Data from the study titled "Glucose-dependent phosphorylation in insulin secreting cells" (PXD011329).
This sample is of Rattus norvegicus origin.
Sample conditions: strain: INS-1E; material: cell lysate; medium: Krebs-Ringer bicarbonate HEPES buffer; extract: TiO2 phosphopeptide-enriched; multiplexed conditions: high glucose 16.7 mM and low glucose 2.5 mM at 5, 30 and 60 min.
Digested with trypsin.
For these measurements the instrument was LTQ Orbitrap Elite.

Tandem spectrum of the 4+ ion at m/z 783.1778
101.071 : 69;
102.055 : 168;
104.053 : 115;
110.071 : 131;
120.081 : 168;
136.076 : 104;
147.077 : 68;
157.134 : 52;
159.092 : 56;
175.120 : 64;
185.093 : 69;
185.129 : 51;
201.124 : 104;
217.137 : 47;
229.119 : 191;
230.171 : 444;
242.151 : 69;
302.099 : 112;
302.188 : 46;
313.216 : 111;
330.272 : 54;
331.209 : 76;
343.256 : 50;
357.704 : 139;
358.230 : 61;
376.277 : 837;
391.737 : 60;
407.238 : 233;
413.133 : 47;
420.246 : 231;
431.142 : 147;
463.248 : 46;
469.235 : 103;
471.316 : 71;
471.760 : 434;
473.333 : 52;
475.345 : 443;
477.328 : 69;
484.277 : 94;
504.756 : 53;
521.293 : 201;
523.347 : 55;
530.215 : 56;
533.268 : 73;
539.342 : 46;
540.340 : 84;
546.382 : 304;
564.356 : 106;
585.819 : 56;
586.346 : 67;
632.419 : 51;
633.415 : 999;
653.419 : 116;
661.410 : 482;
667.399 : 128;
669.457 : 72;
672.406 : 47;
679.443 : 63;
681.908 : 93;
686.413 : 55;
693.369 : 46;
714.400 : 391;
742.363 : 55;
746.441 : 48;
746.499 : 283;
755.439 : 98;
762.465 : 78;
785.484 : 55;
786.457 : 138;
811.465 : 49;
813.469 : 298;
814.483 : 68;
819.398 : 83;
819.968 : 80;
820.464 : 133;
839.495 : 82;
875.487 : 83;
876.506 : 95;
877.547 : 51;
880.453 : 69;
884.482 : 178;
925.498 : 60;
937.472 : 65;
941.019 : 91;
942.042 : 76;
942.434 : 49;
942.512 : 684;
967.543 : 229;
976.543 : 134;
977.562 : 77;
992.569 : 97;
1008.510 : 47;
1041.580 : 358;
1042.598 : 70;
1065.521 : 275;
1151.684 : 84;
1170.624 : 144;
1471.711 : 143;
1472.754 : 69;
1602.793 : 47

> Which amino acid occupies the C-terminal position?
It is lysine (K).

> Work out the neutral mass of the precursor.
The expression (m/z − 1.00728) × 4 evaluates to 3128.682 Da.

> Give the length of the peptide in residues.
The peptide is 22 residues long.

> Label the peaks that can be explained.
376.28 is y1, 477.33 is y2, 564.36 is y3, 661.41 is y4, 331.21 is y4 2+, 762.47 is y5, 876.51 is y6, 681.91 is y8 2+, 755.44 is y9 2+, 819.97 is y10 2+, 884.48 is y11 2+, 941.02 is y12 2+, 976.54 is y13 2+, 358.23 is b1, 471.32 is b2, 880.45 is b5, 937.47 is b6, 1008.51 is b7, 1065.52 is b8, 746.44 is y9-H2O 2+, 875.49 is y11-H2O 2+, 540.34 is b3-H3PO4, 653.42 is b4-H3PO4, 839.50 is b6-H3PO4, 967.54 is b8-H3PO4, 1151.68 is b10-H3PO4, 1602.79 is b13-H2O, 242.15 is AGL internal, 101.07 is immonium Q, 102.06 is immonium E, 120.08 is immonium F, 230.17 is whole tag, 820.46 is y10 2+ isotope

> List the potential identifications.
{"[TMT6plex]-QLS[Phospho]LEGAGLAIEEFK[TMT6plex]ENTPSTK[TMT6plex]": 0.99}

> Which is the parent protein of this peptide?
Synergin gamma (Synrg, Q9JKC9), residues 842 to 863.

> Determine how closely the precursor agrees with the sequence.
Calc. m/z 783.1727, error +6.6 ppm.

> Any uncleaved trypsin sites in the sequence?
Missed cleavage count: 1; located after K15.